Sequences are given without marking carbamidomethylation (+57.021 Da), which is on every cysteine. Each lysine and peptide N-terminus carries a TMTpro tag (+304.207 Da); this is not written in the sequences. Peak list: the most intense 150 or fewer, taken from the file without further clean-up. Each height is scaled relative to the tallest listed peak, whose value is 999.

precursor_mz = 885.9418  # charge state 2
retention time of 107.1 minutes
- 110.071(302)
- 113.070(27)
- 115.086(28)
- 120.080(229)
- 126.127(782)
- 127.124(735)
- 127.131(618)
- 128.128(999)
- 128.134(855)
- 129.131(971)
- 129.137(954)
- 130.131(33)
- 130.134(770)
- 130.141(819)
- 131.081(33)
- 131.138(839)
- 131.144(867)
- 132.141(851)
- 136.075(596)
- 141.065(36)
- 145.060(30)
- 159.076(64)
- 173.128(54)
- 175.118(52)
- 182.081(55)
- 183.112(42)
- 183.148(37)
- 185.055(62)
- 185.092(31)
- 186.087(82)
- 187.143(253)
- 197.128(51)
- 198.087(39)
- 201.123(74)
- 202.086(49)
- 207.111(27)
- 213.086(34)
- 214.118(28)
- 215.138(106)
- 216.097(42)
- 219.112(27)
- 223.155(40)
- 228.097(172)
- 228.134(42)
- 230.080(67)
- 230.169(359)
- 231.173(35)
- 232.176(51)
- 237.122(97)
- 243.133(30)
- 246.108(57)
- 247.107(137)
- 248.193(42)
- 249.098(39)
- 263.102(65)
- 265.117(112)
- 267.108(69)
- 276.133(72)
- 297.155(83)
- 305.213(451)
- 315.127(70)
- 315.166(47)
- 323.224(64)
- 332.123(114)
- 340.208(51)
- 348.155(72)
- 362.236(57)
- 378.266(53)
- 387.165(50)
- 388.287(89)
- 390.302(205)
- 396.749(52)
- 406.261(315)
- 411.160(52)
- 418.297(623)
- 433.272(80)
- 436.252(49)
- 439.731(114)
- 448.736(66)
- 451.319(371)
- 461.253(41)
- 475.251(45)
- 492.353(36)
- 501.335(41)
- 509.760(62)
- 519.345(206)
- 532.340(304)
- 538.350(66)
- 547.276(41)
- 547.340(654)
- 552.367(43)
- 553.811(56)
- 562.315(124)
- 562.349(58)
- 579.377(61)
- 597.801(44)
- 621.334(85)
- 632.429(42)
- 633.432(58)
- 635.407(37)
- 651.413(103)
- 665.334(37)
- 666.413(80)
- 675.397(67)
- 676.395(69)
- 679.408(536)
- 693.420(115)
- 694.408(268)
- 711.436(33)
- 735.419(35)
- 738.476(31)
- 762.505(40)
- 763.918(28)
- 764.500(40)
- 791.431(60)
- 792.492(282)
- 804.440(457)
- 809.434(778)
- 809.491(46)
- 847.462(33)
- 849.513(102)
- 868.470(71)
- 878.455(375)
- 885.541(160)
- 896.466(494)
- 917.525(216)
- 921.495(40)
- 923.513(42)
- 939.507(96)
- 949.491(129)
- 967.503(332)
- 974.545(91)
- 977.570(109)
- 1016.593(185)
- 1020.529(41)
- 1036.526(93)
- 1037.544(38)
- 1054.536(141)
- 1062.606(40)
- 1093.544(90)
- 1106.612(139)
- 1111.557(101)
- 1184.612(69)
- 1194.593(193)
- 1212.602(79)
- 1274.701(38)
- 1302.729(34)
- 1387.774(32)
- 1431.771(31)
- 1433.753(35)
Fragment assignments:
120.080: Imm-F
126.127: reporter ion
127.124: reporter ion
127.131: reporter ion
128.128: reporter ion
128.134: reporter ion
129.131: reporter ion
129.137: reporter ion
130.131: reporter ion
130.134: reporter ion
130.141: reporter ion
131.081: internal SA-CO
131.138: reporter ion
131.144: reporter ion
132.141: reporter ion
136.075: Imm-Y
141.065: internal SA-H2O
145.060: internal SG
159.076: internal SA
182.081: y1
187.143: internal TL-CO
197.128: internal TL-H2O
198.087: internal ASG-H2O
215.138: internal TL
216.097: internal ASG
228.097: internal SAS-H2O
237.122: internal TY-CO
246.108: internal SAS
247.107: internal TY-H2O
263.102: internal FD
265.117: internal TY
305.213: intact tag
390.302: a1
418.297: b1
519.345: a2
547.340: b2
666.413: a3
676.395: b3-H2O
694.408: b3
791.431: b4-H2O
809.434: b4
868.470: a5
878.455: b5-H2O
896.466: b5
939.507: a6
949.491: b6-H2O
967.503: b6
1036.526: b7-H2O
1054.536: b7
1093.544: b8-H2O
1111.557: b8
1184.612: a9
1194.593: b9-H2O
1212.602: b9
Peptide candidates:
  IEFDSASGTYTLY (prob. 99%)
Calculated mass: 1769.8684 Da
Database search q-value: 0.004
Protein: Dolichyl-diphosphooligosaccharide--protein glycosyltransferase subunit 2 (Rpn2, Q9DBG6)
Position in protein: 470-482
Taxon: Mus musculus
Residues the ladder does not order: Y10-L12

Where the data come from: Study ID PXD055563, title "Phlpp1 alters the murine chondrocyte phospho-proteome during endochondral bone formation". Taxonomy: Mus musculus. Recorded for this sample: material: chondrocytes; extract: total protein (unenriched); fraction: 01. Digestion enzyme: trypsin. Acquired on Orbitrap Fusion Lumos.